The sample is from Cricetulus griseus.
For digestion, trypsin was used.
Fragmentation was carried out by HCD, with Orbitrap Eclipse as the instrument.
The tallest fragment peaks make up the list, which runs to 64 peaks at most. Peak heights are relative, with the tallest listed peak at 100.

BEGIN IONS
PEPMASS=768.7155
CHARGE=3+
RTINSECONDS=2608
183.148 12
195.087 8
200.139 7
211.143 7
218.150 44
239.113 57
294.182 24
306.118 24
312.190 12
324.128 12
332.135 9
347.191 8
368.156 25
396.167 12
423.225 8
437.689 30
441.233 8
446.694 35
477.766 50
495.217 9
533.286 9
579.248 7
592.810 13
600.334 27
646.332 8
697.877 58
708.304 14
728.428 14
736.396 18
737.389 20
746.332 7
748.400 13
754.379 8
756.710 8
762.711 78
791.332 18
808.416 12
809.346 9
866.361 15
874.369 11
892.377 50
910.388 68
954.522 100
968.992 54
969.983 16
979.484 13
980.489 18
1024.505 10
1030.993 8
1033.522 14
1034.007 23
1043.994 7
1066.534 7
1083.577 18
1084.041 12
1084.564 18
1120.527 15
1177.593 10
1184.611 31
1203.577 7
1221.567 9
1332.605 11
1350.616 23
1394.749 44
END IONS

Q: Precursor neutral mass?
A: 2303.125 Da, which is the difference m/z − 1.00728 multiplied by 3.

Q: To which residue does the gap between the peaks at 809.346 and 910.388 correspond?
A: The observed gap, 101.042, agrees with the residue mass of threonine (T), 101.048.

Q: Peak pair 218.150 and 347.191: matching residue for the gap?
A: Delta = 129.041; match: glutamate (E) (residue mass 129.043).

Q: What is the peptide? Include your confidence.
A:
1. HTEPNETTPLTEPEKGPVEAK (prob. 99%)

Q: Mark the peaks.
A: internal-PL-CO (183.148), y2-H2O (200.139), internal-PL (211.143), y2 (218.150), b2 (239.113), internal-TPL-H2O (294.182), internal-TPL (312.190), y3 (347.191), b3 (368.156), b7-H2O++ (396.167), internal-PLTE (441.233), b8-H2O++ (446.694), y9++ (477.766), b9-H2O++ (495.217), y10-H2O++ (533.286), b5 (579.248), y11++ (592.810), y6 (600.334), y18+++ (646.332), y13++ (697.877), y7 (728.428), y14++ (748.400), prec-H2O+++ (762.711), b7-H2O (791.332), b7 (809.346), b8-H2O (892.377), b8 (910.388), y9 (954.522), y18++ (968.992), b18++ (979.484), y19-H2O++ (1024.505), y19++ (1033.522), b19++ (1043.994), y10-NH3 (1066.534), y10 (1083.577), y20++ (1084.041), b10 (1120.527), y11 (1184.611), b11-H2O (1203.577), b11 (1221.567), b12-H2O (1332.605), b12 (1350.616), y13 (1394.749)